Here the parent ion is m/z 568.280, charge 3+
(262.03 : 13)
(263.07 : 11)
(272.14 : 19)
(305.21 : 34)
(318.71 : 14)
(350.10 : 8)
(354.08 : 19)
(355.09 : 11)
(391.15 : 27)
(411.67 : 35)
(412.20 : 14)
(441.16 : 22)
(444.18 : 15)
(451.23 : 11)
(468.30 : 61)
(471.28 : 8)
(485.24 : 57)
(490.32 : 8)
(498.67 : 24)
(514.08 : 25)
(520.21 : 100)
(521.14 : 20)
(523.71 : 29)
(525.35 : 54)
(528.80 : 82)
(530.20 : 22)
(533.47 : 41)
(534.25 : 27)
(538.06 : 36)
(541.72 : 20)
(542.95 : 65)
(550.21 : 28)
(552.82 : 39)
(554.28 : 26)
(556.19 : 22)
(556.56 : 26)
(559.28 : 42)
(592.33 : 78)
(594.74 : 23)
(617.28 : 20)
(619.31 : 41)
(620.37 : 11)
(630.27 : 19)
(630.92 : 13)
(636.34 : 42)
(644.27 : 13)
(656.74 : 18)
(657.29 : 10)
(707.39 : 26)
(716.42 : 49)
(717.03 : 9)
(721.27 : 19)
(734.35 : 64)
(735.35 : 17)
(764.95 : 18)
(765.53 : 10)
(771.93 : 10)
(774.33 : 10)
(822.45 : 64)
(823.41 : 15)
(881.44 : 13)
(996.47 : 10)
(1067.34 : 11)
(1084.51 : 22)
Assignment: [TMTpro]-YPAADFDVEESR, probability 0.99
Modifications: a TMTpro tag on the N-terminus
Formula: C69[13C]7H112N16[15N]2O26
Calculated mass: 1701.8171 Da
Intensity explained: 48%
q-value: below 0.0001
Source protein: UDP-galactose-lipid carrier transferase (KY5_6253c, A0A291QHT6)
Protein's organism: Streptomyces formicae
Neutral mass: 1701.818 Da
Order taken from the database: P2-A3
Explained peaks:
- y2, 262.03
- y3, 391.15
- y7++, 441.16
- b1, 468.30
- b6++, 485.24
- y8++, 498.67
- y4, 520.21
- y4 13C, 521.14
- b7++, 542.95
- b8++, 592.33
- y5, 619.31
- y5 13C, 620.37
- b3, 636.34
- b9++, 656.74
- b4, 707.39
- b10++, 721.27
- y6, 734.35
- y6 13C, 735.35
- b11++, 764.95
- b5, 822.45
- b5 13C, 823.41
- y7, 881.44
- y8, 996.47
- b7, 1084.51

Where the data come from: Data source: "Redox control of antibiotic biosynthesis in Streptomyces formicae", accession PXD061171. Taxon: Streptomyces formicae. Protease used: trypsin. Measured on Orbitrap Eclipse (CID). Fragment m/z values are accurate only to about 0.5.